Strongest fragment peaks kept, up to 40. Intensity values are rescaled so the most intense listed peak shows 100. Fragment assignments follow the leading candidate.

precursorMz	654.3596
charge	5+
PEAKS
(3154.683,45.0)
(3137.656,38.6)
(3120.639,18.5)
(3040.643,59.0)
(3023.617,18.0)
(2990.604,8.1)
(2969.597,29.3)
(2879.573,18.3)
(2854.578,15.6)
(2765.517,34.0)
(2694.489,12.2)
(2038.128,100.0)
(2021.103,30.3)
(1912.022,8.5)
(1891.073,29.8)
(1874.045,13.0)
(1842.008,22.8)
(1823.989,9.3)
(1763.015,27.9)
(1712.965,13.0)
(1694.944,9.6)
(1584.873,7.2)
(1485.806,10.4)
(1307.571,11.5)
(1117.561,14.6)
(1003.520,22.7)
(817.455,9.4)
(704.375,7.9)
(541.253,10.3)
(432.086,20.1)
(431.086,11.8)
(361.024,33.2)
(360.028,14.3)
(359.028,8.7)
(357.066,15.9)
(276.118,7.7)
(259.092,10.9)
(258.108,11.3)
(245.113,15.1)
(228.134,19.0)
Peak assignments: 276.118 -> y2 +QE; 1584.873 -> y14; 1712.965 -> y15 +K; 1842.008 -> y16 +E; 2038.128 -> y18 +PV; 2854.578 -> y25; 2969.597 -> y26 +D; 3040.643 -> y27 +A; 3154.683 -> y28 +N; 228.134 -> b2 +LN; 2694.489 -> b24; 2879.573 -> b26 +GQ; 258.108 -> y2-18; 259.092 -> y2-17; 1694.944 -> y15-18; 1823.989 -> y16-18; 2021.103 -> y18-17; 3023.617 -> y27-17; 3137.656 -> y28-17
Putative IDs:
  LNADLFRGTLEPVEKALRDAKLDKGQIQE: probable
Modified residues: none
Calculated mass: 3266.7623 Da
Bond coverage: 11 of 28
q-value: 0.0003
From protein: Heat shock-related 70 kDa protein 2 (HSPA2, P54652)
Position in protein: 308-336
Taxon: Homo sapiens
Precursor neutral mass: 3266.762 Da

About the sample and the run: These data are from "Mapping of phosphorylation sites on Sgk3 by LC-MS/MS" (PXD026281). Origin (species): Homo sapiens. The sample: strain: HEK 293T cells (expression host); material: purified recombinant Sgk3 protein; extract: GluC digest. The peptides result from digestion with Glu-C. For these measurements the instrument was Q Exactive. Where isotope peaks gave a fragment's charge, it was converted to its singly charged m/z.